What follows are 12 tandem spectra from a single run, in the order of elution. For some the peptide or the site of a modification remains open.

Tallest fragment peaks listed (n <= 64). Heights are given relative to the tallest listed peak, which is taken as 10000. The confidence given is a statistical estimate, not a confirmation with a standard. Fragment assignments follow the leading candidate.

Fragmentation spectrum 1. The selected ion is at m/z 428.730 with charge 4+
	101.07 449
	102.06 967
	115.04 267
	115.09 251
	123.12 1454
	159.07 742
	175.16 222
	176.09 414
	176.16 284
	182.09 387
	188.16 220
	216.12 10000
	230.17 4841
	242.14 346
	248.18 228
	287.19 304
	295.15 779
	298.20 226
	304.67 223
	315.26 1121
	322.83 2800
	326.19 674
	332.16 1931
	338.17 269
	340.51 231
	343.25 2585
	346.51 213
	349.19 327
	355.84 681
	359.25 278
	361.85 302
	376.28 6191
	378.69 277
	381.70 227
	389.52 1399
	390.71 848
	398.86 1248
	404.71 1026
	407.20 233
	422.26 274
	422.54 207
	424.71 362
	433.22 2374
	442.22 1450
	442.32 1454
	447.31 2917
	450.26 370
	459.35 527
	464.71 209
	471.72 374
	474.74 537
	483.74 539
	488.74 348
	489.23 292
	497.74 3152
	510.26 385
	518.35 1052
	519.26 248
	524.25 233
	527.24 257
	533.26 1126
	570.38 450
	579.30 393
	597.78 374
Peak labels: nothing assigned
Rank 1: unassigned

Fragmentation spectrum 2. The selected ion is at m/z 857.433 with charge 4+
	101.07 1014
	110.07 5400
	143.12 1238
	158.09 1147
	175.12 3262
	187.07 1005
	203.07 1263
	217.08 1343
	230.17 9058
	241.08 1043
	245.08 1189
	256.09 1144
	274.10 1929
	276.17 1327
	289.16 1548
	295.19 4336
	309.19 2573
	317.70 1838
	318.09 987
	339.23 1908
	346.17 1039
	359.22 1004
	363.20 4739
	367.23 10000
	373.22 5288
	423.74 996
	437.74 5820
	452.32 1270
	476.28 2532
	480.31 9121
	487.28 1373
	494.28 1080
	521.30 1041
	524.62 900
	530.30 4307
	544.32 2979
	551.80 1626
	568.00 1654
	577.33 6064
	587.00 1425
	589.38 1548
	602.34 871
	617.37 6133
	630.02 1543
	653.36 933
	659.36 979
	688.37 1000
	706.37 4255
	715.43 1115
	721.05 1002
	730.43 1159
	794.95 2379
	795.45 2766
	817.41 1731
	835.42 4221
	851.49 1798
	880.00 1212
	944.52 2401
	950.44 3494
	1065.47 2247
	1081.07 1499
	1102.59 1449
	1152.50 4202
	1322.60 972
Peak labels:
mz,ion
101.07,Q immonium
110.07,H immonium
158.09,y1-NH3
175.12,y1
187.07,internal GE
203.07,internal SD
217.08,internal ES
230.17,cleaved tag
245.08,internal DE
256.09,internal GES-H2O
274.10,internal GES
276.17,y2
309.19,b3²⁺
318.09,internal SDD
339.23,a1
346.17,y3-NH3
363.20,y3
367.23,b1
373.22,b4²⁺
437.74,b5²⁺
452.32,a2
476.28,y4
480.31,b2
487.28,b8³⁺
494.28,b6²⁺
530.30,b9³⁺
551.80,b7²⁺
568.00,b10³⁺
577.33,y5
587.00,b11³⁺
589.38,a3
602.34,internal DK(+229.16)E
617.37,b3
630.02,b12³⁺
688.37,y6-H2O
706.37,y6
721.05,b15³⁺
730.43,b8²⁺
794.95,b9²⁺
795.45,b9²⁺ iso1
817.41,y7-H2O
835.42,y7
851.49,b10²⁺
880.00,b11²⁺
944.52,b12²⁺
950.44,y8
1065.47,y9
1081.07,b15²⁺
1102.59,b7
1152.50,y10
1322.60,y12
Rank 1: (+229.16)-HIHQELDK(+229.16)ELGESEGLSDDEETISTR at M+1 (near certain, 99%)
Taxon: Mus musculus

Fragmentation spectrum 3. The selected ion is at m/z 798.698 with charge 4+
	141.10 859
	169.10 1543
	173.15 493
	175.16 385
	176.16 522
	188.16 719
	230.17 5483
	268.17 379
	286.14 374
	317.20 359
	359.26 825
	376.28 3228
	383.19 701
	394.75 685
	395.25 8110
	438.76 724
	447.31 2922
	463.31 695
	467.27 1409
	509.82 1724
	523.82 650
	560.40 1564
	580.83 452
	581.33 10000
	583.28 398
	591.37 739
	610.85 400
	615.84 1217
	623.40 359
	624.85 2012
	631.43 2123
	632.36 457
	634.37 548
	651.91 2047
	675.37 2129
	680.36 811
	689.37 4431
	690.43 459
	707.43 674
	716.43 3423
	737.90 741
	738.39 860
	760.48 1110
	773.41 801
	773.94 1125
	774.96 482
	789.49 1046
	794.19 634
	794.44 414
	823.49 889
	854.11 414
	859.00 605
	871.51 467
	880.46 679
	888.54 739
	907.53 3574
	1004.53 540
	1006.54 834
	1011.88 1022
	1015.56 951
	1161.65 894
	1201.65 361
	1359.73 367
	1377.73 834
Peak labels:
mz,ion
141.10,internal PA-CO
169.10,internal PA
230.17,cleaved tag
268.17,internal PAV
286.14,internal GLD
317.20,b1
376.28,y1
383.19,internal PAVD
395.25,b3²⁺
438.76,b4²⁺
447.31,y2
467.27,b5²⁺
523.82,b6²⁺
560.40,y3
581.33,b7²⁺
615.84,b8-H2O²⁺
623.40,y7²⁺
624.85,b8²⁺
631.43,y4
651.91,y8²⁺
680.36,b9-H2O²⁺
689.37,b9²⁺
707.43,y9-H2O²⁺
716.43,y9²⁺
737.90,b10²⁺
738.39,b10²⁺ iso1
760.48,y5
773.41,b11²⁺
773.94,y10²⁺
789.49,b3
794.19,p-NH3⁴⁺
794.44,p-NH3⁴⁺ iso1
823.49,y11²⁺
854.11,b18³⁺
859.00,y12²⁺
871.51,y6-NH3
880.46,b13²⁺
888.54,y6
907.53,y13²⁺
1015.56,y15²⁺
1161.65,b7
1201.65,y19²⁺
1359.73,b9-H2O
1377.73,b9
Rank 1: (+229.16)-SK(+229.16)DSGLDSEPAVDEGK(+229.16)QEALAK(+229.16) at M+1 (near certain, 99%)
Taxon: Mus musculus

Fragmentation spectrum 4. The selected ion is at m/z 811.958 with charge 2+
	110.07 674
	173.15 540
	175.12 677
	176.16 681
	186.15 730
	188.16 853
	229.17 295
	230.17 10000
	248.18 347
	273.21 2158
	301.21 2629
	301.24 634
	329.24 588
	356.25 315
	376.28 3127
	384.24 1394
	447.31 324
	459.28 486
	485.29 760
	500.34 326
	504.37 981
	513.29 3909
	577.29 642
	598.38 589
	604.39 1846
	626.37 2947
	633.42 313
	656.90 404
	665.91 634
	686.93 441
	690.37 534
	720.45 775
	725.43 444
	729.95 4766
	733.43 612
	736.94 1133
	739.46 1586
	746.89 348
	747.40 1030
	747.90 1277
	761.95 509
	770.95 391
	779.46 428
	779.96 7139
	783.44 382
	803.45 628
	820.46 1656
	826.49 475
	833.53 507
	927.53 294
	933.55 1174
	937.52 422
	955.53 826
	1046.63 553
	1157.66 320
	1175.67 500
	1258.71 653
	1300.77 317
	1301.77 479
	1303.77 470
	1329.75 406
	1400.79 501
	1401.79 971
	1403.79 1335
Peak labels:
mz,ion
230.17,cleaved tag
273.21,a1
301.21,b1
376.28,y1
384.24,b2-CH4SO
513.29,b3-CH4SO
577.29,b3
604.39,y2
626.37,b4-CH4SO
690.37,b4
733.43,y3
739.46,b5-CH4SO
779.96,p-CH4SO²⁺
803.45,b5
820.46,y4
826.49,b6-CH4SO
933.55,y5
955.53,b7-CH4SO
1046.63,y6
1157.66,y7-H2O
1175.67,y7
1258.71,y8-CH4SO
Rank 1: (+229.16)-AM(+15.99)EIISEK(+100.02)K(+229.16) (very likely, 90%)
Taxon: Mus musculus

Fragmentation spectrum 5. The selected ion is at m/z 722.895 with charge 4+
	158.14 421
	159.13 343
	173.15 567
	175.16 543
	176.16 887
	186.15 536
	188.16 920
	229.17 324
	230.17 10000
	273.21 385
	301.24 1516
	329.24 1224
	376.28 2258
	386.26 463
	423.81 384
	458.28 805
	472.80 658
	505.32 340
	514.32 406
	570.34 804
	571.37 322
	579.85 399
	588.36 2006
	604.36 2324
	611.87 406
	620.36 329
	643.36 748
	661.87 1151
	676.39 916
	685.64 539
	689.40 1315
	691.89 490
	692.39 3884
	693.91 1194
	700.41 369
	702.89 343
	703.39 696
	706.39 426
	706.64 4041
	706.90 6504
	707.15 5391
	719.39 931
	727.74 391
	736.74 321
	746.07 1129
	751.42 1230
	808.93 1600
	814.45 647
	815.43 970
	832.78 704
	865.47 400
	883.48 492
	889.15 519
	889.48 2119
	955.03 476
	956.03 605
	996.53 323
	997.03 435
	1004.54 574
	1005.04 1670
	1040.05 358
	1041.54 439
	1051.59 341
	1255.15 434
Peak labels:
mz,ion
230.17,cleaved tag
301.24,a1
329.24,b1
376.28,y1
386.26,b2
505.32,y2
514.32,b4
579.85,b8²⁺
588.36,y3-CH4SO
643.36,b5
693.91,b10²⁺
703.39,y4-CH4SO
706.64,p-CH4SO⁴⁺
706.90,p-CH4SO⁴⁺ iso1
707.15,p-CH4SO⁴⁺ iso2
746.07,b15³⁺
751.42,b11²⁺
808.93,b12²⁺
Rank 1: (+229.16)-VGGAEGTK(+229.16)LDDDFK(+229.16)DM(+15.99)EK(+229.16) at M+1 (near certain, 99%)
Taxon: Mus musculus

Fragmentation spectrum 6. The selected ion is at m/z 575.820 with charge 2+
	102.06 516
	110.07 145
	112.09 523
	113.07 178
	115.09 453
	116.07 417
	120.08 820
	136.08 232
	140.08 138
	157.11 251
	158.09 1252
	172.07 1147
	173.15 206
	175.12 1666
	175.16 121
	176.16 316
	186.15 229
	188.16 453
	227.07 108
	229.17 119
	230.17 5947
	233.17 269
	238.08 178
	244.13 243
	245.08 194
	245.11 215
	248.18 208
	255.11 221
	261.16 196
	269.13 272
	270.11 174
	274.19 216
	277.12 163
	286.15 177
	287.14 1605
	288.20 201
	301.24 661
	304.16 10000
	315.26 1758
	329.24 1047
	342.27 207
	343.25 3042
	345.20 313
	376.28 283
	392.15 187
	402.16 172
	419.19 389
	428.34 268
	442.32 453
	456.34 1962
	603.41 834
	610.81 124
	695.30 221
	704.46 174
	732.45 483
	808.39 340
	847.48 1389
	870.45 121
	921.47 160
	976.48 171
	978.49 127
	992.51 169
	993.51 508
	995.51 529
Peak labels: nothing assigned
Rank 1: none found

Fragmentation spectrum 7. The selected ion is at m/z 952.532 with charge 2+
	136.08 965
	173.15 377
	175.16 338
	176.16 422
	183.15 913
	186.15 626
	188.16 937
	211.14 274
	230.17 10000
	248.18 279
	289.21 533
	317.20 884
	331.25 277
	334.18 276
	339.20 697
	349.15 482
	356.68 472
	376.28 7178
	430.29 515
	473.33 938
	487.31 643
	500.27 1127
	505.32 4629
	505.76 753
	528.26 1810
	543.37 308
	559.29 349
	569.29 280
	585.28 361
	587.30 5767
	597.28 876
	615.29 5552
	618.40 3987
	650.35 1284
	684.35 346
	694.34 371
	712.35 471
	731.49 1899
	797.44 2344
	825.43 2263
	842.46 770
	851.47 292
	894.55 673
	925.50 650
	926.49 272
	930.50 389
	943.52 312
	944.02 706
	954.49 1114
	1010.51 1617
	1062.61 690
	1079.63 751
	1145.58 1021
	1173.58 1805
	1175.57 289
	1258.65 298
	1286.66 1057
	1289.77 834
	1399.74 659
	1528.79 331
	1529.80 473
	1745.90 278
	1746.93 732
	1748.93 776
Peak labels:
mz,ion
136.08,Y immonium
183.15,internal PI-CO
211.14,internal PI
230.17,cleaved tag
289.21,a1
317.20,b1
334.18,internal GYI
339.20,internal PIQ
349.15,internal QGY
376.28,y1
487.31,y2-H2O
500.27,a4
505.32,y2
528.26,b4
559.29,internal PIQGY
587.30,a5
597.28,b5-H2O
615.29,b5
618.40,y3
684.35,a6
694.34,b6-H2O
712.35,b6
731.49,y4
797.44,a7
825.43,b7
894.55,y5
944.02,p-NH3²⁺
1010.51,b9
1062.61,y7-NH3
1079.63,y7
1145.58,a10
1173.58,b10
1286.66,b11
1289.77,y9
1399.74,b12
1528.79,b13
1529.80,b13 iso1
Rank 1: (+229.16)-SD(-18.01)GGSPIQGYIIEK(+229.16) (very likely, 85%)
Taxon: Mus musculus

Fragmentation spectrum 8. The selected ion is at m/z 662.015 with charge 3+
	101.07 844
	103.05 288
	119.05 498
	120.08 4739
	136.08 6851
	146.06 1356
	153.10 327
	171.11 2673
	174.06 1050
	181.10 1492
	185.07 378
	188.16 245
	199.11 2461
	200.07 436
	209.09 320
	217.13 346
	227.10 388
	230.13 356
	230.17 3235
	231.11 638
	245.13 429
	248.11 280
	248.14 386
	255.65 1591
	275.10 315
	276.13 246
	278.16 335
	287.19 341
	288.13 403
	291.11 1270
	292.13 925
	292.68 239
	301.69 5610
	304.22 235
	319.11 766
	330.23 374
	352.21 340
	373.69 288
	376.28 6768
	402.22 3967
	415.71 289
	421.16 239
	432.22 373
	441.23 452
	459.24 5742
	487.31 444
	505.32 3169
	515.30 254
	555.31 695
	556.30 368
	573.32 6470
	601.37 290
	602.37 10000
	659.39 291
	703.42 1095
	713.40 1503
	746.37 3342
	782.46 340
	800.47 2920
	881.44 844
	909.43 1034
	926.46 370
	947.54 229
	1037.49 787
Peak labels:
mz,ion
101.07,Q immonium
120.08,F immonium
136.08,Y immonium
171.11,internal PT-CO
181.10,internal PT-H2O
199.11,internal PT
209.09,internal PE-H2O
217.13,internal FP-CO
227.10,internal PE
230.17,cleaved tag
245.13,internal FP
248.14,internal QF-CO
276.13,internal QF
287.19,b1
288.13,internal PW(+3.99)
292.13,internal YQ
292.68,y3-H2O²⁺
301.69,y3²⁺
352.21,y4²⁺
376.28,y1
402.22,b2
441.23,b3-H2O
459.24,b3
487.31,y2-H2O
505.32,y2
556.30,b4
602.37,y3
703.42,y4
746.37,b5
782.46,y5-H2O
800.47,y5
881.44,a6
909.43,b6
947.54,y6
1037.49,b7
Rank 1: (+229.16)-GDGPW(+3.99)YQFPTPEK(+229.16) (very likely, 90%)
Taxon: Mus musculus

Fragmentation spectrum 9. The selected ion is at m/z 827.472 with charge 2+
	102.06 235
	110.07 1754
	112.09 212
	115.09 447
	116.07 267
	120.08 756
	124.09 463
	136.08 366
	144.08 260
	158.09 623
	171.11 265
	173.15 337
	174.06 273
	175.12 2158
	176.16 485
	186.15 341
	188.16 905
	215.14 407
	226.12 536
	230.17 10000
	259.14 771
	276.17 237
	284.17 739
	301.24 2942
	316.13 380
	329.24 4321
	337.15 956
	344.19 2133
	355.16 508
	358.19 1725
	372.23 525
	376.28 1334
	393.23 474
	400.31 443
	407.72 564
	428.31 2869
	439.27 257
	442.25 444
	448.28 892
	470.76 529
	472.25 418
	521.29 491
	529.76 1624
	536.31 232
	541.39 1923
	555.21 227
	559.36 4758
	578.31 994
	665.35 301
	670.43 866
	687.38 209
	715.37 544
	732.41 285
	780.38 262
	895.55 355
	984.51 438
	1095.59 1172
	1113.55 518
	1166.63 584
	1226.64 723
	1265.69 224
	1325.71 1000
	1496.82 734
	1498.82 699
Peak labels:
mz,ion
102.06,E immonium
112.09,R-NH3 immonium
158.09,y1-NH3
171.11,internal AV
175.12,y1
215.14,internal LT
230.17,cleaved tag
259.14,y2-NH3
276.17,y2
301.24,a1
329.24,b1
372.23,y3-NH3
400.31,a2
428.31,b2
541.39,b3
559.36,y5
670.43,b4
984.51,y10
1095.59,b9
1113.55,y11
1166.63,b10
1226.64,y12
1265.69,b11
1325.71,y13
Rank 1: (+229.16)-VVIEDGVGD(-18.01)AVLTR (likely, 65%) or (+229.16)-VVIED(-18.01)GVGDAVLTR (long shot, 20%)
Taxon: Mus musculus

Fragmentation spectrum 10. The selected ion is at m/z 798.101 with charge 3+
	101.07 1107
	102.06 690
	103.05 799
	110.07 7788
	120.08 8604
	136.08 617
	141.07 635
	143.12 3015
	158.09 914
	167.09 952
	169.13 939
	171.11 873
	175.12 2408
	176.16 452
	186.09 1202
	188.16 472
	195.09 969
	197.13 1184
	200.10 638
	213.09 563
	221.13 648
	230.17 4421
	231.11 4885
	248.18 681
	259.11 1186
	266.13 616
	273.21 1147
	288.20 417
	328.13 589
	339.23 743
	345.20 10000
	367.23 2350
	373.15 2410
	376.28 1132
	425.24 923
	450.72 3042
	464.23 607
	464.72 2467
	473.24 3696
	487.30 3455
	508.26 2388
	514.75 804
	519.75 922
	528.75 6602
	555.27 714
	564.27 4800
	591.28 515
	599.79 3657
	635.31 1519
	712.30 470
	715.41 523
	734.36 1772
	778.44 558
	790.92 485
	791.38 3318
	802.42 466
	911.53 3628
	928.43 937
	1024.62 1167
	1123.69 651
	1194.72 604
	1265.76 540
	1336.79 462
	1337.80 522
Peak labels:
mz,ion
101.07,Q immonium
102.06,E immonium
110.07,H immonium
136.08,Y immonium
143.12,internal AV-CO
158.09,y1-NH3
167.09,internal GH-CO
169.13,internal PV-CO
171.11,internal AV
175.12,y1
195.09,internal GH
197.13,internal PV
200.10,internal QA
230.17,cleaved tag
266.13,internal HQ
345.20,b1
425.24,internal PVLD
464.72,b6²⁺
487.30,y4
508.26,b2
519.75,b7-H2O²⁺
528.75,b7²⁺
555.27,b8-H2O²⁺
564.27,b8²⁺
591.28,b9-NH3²⁺
599.79,b9²⁺
635.31,b10²⁺
715.41,y6
734.36,b4
791.38,b5
911.53,y8
928.43,b6
1024.62,y9
1123.69,y10
1194.72,y11
1265.76,y12
1336.79,y13
1337.80,y13 iso1
Rank 1: (+229.16)-N(+0.98)YPEGHQAAAVLPVLDLAQR (near certain, 99%)
Taxon: Mus musculus

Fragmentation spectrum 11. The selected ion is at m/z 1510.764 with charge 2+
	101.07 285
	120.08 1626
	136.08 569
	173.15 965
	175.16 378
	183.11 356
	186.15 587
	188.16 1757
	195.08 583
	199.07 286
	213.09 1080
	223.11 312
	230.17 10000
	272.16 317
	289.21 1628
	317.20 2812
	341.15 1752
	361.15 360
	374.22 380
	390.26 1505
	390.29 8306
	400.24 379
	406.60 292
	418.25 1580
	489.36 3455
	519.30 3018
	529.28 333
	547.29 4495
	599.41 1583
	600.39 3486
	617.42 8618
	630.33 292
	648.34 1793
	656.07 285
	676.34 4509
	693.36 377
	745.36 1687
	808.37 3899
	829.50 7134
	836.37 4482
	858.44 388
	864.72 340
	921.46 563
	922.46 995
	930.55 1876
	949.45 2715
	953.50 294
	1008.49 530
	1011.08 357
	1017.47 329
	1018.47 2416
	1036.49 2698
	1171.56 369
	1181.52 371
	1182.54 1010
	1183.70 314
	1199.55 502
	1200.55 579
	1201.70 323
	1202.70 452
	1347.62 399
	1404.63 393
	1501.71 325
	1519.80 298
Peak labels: nothing assigned
Rank 1: no confident match

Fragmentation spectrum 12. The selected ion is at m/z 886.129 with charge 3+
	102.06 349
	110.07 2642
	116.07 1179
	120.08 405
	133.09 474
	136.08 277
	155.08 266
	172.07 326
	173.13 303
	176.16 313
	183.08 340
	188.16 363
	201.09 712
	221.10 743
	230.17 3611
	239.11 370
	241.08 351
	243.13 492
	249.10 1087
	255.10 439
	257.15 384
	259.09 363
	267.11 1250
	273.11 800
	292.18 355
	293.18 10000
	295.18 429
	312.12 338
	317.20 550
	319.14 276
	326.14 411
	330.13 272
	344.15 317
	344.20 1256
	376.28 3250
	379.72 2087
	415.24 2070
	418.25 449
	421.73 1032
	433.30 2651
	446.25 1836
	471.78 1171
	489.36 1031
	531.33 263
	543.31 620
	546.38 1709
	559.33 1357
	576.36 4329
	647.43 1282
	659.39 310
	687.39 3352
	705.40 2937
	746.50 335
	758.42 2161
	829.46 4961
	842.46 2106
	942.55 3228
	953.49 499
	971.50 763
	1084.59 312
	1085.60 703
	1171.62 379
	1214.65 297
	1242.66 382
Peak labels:
mz,ion
102.06,E immonium
110.07,H immonium
183.08,internal EA-H2O
201.09,internal EA
230.17,cleaved tag
239.11,internal EH-CO
243.13,internal EL
249.10,internal EH-H2O
255.10,internal E(+14.02)E-H2O
257.15,internal LE(+14.02)
267.11,internal EH
273.11,internal E(+14.02)E
312.12,internal EAE-H2O
317.20,b1
326.14,internal E(+14.02)EA-H2O
330.13,internal EAE
344.15,internal E(+14.02)EA
344.20,y4-H2O²⁺
376.28,y1
418.25,a2
421.73,y5²⁺
433.30,y2
446.25,b2
531.33,a3
559.33,b3
576.36,y3
659.39,a4
687.39,b4
705.40,y4
758.42,b5
829.46,b6
842.46,y5
942.55,b7
953.49,y6-H2O
971.50,y6
1084.59,y7
1085.60,b8
1171.62,y8
1214.65,b9
1242.66,y9
Rank 1: (+229.16)-SELQAALE(+14.02)EAEASLEHEE(+14.02)GK(+229.16) (very likely, 90%)
Taxon: Mus musculus

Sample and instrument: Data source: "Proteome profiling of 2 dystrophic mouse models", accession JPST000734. The sample originates from Mus musculus. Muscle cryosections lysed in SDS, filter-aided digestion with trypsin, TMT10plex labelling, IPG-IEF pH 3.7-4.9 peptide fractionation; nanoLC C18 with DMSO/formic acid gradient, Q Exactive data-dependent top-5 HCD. Sample details: strain: C57BL/6 background; material: tibialis anterior muscle; health: mixed: healthy and Duchenne muscular dystrophy models; multiplexed genotypes: wild type, mdx, mdx52 (3 mice each); fraction: IEF fraction 37. The proteins were cleaved with trypsin. Peptides were fragmented with HCD and the spectra were recorded on Q Exactive.